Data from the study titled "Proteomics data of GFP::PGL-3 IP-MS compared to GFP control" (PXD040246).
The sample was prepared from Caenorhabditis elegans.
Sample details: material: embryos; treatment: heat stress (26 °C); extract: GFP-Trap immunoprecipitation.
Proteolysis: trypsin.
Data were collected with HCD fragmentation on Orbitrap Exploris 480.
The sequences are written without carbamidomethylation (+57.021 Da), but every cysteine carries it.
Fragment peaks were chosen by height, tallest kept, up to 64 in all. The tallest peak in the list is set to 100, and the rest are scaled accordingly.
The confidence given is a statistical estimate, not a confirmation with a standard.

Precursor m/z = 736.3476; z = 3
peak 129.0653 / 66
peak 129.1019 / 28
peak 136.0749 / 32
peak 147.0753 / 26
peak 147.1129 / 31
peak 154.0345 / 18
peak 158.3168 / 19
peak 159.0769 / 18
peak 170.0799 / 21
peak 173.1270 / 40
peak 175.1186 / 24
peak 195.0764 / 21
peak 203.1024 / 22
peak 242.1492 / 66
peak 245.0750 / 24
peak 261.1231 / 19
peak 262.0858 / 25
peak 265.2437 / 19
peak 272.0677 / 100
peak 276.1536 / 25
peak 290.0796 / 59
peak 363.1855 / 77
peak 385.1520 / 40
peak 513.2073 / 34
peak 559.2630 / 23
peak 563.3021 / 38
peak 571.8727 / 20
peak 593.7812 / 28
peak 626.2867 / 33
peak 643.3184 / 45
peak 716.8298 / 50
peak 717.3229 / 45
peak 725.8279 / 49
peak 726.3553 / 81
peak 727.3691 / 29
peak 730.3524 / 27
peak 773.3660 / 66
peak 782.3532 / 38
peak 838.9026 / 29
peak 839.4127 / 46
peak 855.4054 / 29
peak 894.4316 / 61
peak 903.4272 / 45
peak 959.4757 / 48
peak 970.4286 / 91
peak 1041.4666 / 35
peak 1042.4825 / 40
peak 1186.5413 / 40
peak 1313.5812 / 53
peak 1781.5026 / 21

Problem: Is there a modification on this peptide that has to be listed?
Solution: The answer is no.

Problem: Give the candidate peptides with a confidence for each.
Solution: ECLQILHSNAADEYSISEK (prob. 99%)

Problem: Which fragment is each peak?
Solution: 147.11 = y1; 276.15 = y2; 363.19 = y3; 563.30 = y5; 726.36 = y6; 855.41 = y7; 970.43 = y8; 1041.47 = y9; 1313.58 = y12; 725.83 = y13²⁺; 782.35 = y14²⁺; 838.90 = y15²⁺; 959.48 = y17²⁺; 290.08 = b2; 129.10 = y1-H2O; 773.37 = y14-H2O²⁺; 894.43 = y16-NH3²⁺; 272.07 = b2-H2O; 385.15 = b3-H2O; 513.21 = b4-H2O; 626.29 = b5-H2O; 262.09 = a2; 242.15 = internal LQ; 245.08 = internal DE; 136.07 = imm Y

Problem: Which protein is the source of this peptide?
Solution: DNA mismatch repair proteins mutS family domain-containing protein (msh-2, Q9TXR4), residues 241 to 259.

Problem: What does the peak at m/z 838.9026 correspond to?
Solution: The ion y15²⁺ gives the peak at m/z 838.9026; it corresponds to the last 15 residues (ILHSNAADEYSISEK), charge 2+.

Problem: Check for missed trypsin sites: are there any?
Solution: Missed cleavages: none.

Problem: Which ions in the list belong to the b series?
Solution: b2.